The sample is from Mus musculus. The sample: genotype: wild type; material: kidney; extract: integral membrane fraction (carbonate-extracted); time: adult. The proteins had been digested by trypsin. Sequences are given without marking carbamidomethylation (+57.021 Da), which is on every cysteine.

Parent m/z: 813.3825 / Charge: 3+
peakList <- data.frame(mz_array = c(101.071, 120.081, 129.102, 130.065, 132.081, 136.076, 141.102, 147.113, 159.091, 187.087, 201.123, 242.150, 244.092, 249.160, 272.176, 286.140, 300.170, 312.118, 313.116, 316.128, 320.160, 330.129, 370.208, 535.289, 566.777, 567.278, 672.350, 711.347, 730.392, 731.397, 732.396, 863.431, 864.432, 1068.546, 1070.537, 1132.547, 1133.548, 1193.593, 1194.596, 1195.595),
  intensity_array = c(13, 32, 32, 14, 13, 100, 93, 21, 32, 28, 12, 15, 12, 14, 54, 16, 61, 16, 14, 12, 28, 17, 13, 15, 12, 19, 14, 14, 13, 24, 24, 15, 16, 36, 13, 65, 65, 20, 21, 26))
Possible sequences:
#1 LWEEAAYDQSLPDFTHIQM(+15.99)K (strong, 90%)
Modified residues: oxidation on M19
Molecular formula: C110H160N26O35S
Mass error: -0.1 ppm
Share of listed intensity explained: 56%
Bond coverage: 5 of 19
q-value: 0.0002
Protein match: Barttin (Bsnd, Q8VIM4)
Protein's organism: Mus musculus
Precursor neutral mass: 2437.126 Da
Residues the ladder does not order: L1-W2, E3-L11, P12-T15, I17-M19
Marked peaks: imm Q 101.071; imm F 120.081; y1-H2O 129.102; imm Y 136.076; y1 147.113; imm W 159.091; a2 272.176; b2 300.170; int(EEA-H2O) 312.118; int(EEA) 330.129; y4 535.289; y9²⁺ 566.777; y5 672.350; int(PDFTHI) 711.347; y9-CH4SO 1068.546; y9 1132.547; y9 M+1 1133.548